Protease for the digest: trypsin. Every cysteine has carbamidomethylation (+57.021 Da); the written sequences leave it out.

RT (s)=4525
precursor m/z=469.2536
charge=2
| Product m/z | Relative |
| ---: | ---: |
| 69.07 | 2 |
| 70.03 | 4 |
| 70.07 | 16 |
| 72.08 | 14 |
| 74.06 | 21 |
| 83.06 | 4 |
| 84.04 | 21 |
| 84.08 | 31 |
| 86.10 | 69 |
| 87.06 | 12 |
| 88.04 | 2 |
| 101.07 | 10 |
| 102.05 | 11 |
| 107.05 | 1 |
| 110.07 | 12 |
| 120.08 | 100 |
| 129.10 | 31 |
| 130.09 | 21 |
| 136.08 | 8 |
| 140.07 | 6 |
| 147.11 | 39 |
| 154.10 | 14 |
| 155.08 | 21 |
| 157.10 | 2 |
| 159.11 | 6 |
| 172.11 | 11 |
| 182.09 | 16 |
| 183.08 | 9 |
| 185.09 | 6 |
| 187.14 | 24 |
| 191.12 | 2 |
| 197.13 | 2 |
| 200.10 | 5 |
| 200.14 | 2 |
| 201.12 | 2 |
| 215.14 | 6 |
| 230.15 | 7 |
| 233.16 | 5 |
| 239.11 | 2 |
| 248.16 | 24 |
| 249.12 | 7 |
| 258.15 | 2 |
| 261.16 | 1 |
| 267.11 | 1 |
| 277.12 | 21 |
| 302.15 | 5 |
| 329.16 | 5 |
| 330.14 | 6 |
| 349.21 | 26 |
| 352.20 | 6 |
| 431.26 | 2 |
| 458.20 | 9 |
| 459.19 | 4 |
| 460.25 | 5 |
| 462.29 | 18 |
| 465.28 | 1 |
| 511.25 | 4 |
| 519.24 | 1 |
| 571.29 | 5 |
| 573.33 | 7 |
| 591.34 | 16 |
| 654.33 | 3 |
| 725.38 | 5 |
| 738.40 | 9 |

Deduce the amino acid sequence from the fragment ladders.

The neutral mass is 936.493 Da for the 2+ precursor at m/z 469.2536.

Reading the y ions from the C-terminus, with water plus a proton (19.018) as the start:
y1 147.11: +128.09 = K
y2 248.16: +101.05 = T
y3 349.21: +101.05 = T
y4 462.29: +113.08 = L/I
y5 591.34: +129.05 = E
y6 738.40: +147.06 = F
Gap from the last y ion to MH+: 199.10 = perhaps A + Q (order unknown)

What the steps support is [199.10]FELTTK; they leave the rest open. Mass does not tell L from I, so L stands for either.

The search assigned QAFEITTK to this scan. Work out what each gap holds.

QA accounts for the 199.10 gap (calc. 199.096).
Calculated mass 936.492 Da; observed 936.493 Da.

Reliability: very strong, 99%
Annotation: 74.06 T immonium, 84.04 E-H2O immonium, 84.08 K-NH3 immonium, 86.10 L/I immonium, 101.07 a1, 102.05 E immonium, 120.08 F immonium, 129.10 y1-H2O, 130.09 y1-NH3, 147.11 y1, 172.11 a2, 182.09 b2-H2O, 183.08 b2-NH3, 187.14 internal-IT-CO, 197.13 internal-IT-H2O, 200.10 b2, 215.14 internal-IT, 230.15 y2-H2O, 248.16 y2, 249.12 internal-FE-CO, 277.12 internal-FE, 329.16 b3-H2O, 330.14 b3-NH3, 349.21 y3, 458.20 b4-H2O, 459.19 b4-NH3, 460.25 precursor-H2O++, 462.29 y4, 571.29 b5-H2O, 573.33 y5-H2O, 591.34 y5, 738.40 y6